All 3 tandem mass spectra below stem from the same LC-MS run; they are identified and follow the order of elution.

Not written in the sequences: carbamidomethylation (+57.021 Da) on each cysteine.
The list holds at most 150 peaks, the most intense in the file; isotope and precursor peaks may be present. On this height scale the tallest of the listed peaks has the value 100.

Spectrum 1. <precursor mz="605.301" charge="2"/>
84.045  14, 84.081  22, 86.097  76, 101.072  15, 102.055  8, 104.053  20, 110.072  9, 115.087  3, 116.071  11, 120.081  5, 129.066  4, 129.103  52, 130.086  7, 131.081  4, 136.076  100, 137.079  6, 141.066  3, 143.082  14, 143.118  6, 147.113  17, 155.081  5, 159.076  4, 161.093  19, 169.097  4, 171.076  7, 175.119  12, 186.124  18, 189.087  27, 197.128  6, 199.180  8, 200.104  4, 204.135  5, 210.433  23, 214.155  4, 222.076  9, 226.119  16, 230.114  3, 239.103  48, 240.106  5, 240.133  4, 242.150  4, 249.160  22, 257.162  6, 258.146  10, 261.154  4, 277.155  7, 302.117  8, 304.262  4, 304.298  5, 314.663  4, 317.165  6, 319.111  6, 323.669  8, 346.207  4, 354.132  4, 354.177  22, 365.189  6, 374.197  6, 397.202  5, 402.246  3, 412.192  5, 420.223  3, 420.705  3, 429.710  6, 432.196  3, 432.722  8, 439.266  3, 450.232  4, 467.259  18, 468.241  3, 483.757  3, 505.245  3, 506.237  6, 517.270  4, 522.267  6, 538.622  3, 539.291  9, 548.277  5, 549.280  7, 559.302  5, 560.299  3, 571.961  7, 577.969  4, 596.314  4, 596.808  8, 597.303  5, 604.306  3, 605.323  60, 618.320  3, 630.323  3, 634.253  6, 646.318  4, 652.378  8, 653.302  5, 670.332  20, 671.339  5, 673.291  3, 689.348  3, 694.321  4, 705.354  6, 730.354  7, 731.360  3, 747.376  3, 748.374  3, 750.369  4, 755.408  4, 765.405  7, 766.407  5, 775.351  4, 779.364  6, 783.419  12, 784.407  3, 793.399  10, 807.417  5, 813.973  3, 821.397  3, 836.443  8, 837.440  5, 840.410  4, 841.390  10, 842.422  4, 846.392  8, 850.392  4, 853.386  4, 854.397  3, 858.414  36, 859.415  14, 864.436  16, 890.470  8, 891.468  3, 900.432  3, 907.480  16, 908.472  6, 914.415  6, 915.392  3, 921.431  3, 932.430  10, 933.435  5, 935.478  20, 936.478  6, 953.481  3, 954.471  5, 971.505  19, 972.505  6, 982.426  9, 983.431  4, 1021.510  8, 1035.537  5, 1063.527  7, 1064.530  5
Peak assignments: {"239.103": "y2", "705.354": "y6", "890.470": "y8", "1021.510": "y9", "189.087": "b2", "505.245": "b5", "730.354": "b7", "858.414": "b8", "429.710": "b8^2", "971.505": "b9", "171.076": "b2-H2O", "302.117": "b3-H2O", "840.410": "b8-H2O", "841.390": "b8-NH3", "420.705": "b8-H2O^2", "953.481": "b9-H2O", "954.471": "b9-NH3", "161.093": "a2", "317.165": "MGK internal", "354.177": "PQQ internal", "467.259": "PQQI internal", "630.323": "PQQIY internal", "84.045": "immonium Q-NH3", "84.081": "immonium K-NH3", "86.097": "immonium L/I", "101.072": "immonium Q", "104.053": "immonium M", "136.076": "immonium Y", "137.079": "immonium Y 13C", "240.106": "y2 13C", "731.360": "b7 13C", "859.415": "b8 13C", "891.468": "y8 13C", "972.505": "b9 13C"}
What it could be:
1. STMGKPQQIYG	0.99
Neutral mass: 1208.587 Da

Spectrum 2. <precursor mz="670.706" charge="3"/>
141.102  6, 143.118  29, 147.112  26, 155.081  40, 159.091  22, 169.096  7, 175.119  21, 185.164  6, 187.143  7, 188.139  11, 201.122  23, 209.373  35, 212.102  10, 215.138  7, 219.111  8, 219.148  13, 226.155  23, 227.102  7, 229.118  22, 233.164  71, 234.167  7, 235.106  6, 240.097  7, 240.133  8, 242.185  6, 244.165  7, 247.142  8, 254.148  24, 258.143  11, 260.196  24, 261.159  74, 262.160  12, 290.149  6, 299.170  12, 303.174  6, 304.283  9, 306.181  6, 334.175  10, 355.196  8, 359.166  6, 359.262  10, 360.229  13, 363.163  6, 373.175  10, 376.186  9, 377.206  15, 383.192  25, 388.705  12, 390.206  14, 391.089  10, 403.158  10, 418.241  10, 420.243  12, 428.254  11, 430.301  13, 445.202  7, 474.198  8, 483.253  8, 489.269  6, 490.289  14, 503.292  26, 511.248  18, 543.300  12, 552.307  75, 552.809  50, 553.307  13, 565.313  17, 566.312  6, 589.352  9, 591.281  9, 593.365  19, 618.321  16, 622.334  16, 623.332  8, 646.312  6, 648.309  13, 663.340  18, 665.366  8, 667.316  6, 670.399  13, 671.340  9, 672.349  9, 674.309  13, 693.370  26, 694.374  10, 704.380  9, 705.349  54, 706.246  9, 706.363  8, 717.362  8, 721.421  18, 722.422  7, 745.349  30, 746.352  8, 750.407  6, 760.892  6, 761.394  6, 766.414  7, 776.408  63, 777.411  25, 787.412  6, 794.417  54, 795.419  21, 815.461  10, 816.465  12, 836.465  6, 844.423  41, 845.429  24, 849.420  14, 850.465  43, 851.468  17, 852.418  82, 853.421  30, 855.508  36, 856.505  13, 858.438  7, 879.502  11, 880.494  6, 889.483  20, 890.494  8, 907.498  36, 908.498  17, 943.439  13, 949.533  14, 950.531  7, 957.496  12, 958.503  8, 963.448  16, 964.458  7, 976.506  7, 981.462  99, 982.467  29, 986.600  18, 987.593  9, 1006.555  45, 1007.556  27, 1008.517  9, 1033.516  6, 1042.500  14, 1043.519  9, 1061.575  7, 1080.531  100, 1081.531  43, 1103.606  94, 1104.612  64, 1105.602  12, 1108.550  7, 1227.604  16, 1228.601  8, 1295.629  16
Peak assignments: {"147.112": "y1", "260.196": "y2", "359.262": "y3", "430.301": "y4", "593.365": "y5", "721.421": "y6", "850.465": "y7", "949.533": "y8", "1006.555": "y9", "1103.606": "y10", "552.307": "y10^2", "418.241": "b4", "565.313": "b5", "622.334": "b6", "693.370": "b7", "794.417": "b8", "907.498": "b9", "1061.575": "b11", "242.185": "y2-H2O", "543.300": "y10-H2O^2", "776.408": "b8-H2O", "388.705": "b8-H2O^2", "889.483": "b9-H2O", "879.502": "a9", "254.148": "PGV internal", "290.149": "FAA internal", "334.175": "YAV internal", "363.163": "QYA internal", "383.192": "PGVE internal", "511.248": "PGVEQ internal", "674.309": "PGVEQY internal", "552.809": "y10^2 13C", "553.307": "y10^2 13C2", "566.312": "b5 13C", "623.332": "b6 13C", "694.374": "b7 13C", "722.422": "y6 13C", "777.411": "b8-H2O 13C", "795.419": "b8 13C", "851.468": "y7 13C", "890.494": "b9-H2O 13C", "908.498": "b9 13C", "950.531": "y8 13C", "1007.556": "y9 13C", "1104.612": "y10 13C"}
What it could be:
1. KFAAFGATLPGVEQYAVLK	0.99
Neutral mass: 2009.096 Da
Probable second peptide in the scan: IFVEFSDLSGAR [z=2] - y1 175.119, b2 261.159, b3 360.229, y4 390.206, b4 489.269, y5 503.292, y6 618.321, y7 705.349, y8 852.418, y9 981.462, y10 1080.531, y11 1227.604

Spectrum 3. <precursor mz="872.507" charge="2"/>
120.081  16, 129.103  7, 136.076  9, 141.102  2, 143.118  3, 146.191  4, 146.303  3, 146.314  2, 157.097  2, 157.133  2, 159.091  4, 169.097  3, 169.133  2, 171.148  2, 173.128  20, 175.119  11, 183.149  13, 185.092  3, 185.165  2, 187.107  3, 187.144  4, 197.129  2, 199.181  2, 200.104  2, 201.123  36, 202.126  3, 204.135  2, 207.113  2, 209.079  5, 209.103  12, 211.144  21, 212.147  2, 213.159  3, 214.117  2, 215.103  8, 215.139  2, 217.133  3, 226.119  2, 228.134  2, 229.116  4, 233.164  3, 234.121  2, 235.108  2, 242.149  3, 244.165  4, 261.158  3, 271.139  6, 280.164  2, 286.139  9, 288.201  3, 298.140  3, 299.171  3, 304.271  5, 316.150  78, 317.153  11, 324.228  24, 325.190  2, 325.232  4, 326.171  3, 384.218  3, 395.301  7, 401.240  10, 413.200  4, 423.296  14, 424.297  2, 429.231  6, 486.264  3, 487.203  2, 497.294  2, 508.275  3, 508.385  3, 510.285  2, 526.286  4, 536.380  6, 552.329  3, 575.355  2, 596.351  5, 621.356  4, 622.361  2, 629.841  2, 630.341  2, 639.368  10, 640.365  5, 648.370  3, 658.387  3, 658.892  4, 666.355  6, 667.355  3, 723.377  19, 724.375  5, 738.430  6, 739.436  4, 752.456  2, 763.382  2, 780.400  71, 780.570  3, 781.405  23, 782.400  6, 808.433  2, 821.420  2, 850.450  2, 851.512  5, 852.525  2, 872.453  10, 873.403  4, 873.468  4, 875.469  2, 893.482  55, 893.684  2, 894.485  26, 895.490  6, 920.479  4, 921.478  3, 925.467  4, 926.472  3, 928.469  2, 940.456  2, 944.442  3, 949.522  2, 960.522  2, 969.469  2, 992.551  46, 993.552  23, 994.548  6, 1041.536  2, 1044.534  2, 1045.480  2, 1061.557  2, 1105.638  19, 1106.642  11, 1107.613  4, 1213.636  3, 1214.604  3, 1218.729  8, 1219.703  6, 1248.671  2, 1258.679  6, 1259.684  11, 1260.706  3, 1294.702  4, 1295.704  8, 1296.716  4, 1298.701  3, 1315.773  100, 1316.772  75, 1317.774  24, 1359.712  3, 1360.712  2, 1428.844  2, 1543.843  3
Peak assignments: {"175.119": "y1", "288.201": "y2", "666.355": "y6", "723.377": "y7", "780.400": "y8", "893.482": "y9", "992.551": "y10", "1105.638": "y11", "1218.729": "y12", "1315.773": "y13", "658.387": "y13^2", "1428.844": "y14", "201.123": "b2", "316.150": "b3", "429.231": "b4", "526.286": "b5", "639.368": "b6", "752.456": "b7", "875.469": "y9-H2O", "298.140": "b3-H2O", "508.275": "b5-H2O", "621.356": "b6-H2O", "173.128": "a2", "401.240": "a4", "183.149": "IP-CO internal", "185.165": "LV-CO internal", "187.144": "TI-CO internal", "197.129": "TI-H2O internal", "211.144": "IP internal", "213.159": "LV internal", "215.139": "TI internal", "228.134": "LGG internal", "229.116": "LD internal", "324.228": "IPL internal", "326.171": "DIP internal", "423.296": "PLLV internal", "536.380": "PLLVL internal", "136.076": "immonium Y", "202.126": "b2 13C", "212.147": "IP internal 13C", "317.153": "b3 13C", "325.232": "IPL internal 13C", "424.297": "PLLV internal 13C", "622.361": "b6-H2O 13C", "640.365": "b6 13C", "658.892": "y13^2 13C", "667.355": "y6 13C", "724.375": "y7 13C", "781.405": "y8 13C", "894.485": "y9 13C", "895.490": "y9 13C2", "993.552": "y10 13C", "994.548": "y10 13C2", "1106.642": "y11 13C", "1316.772": "y13 13C", "1317.774": "y13 13C2"}
What it could be:
1. SLDIPLLVLGGGGYTIR	0.99
Neutral mass: 1742.999 Da

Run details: The sample was sourced from Toxoplasma gondii GT1. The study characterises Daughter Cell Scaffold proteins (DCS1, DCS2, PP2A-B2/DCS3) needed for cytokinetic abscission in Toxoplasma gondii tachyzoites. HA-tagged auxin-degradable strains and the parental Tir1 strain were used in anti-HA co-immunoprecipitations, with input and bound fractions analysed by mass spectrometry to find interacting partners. The sample: material: tachyzoites. Proteolysis: trypsin. The experiment used Q Exactive as its mass spectrometer.